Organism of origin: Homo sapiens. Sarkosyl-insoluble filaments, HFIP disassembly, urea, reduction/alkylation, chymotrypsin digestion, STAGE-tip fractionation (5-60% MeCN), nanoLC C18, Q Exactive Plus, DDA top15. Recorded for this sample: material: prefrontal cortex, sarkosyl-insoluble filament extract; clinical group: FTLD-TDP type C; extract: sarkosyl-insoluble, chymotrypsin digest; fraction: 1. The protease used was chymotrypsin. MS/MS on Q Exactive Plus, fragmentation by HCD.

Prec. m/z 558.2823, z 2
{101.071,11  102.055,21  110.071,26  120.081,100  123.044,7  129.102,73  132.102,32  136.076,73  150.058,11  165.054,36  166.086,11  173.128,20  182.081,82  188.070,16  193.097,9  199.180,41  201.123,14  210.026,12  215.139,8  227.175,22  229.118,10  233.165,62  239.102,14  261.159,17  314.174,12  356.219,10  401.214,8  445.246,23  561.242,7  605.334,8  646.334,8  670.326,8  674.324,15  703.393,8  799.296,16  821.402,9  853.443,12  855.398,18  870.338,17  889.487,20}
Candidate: FLNAKSC(+57.02)IY (99%)
Chemical formula: C51H78N12O14S; Calculated monoisotopic mass: 1114.5481 Da; Precursor mass error: +1.7 ppm; Bonds covered: 4 of 8; From protein: FERM domain-containing protein 4A (FRMD4A, Q9P2Q2)
Annotated peaks: {"y1": 182.08, "y5": 670.33, "y7": 855.40, "b2": 261.16, "b7": 821.40, "a2": 233.17, "internal NAKS": 401.21, "imm. F": 120.08, "imm. Y": 136.08}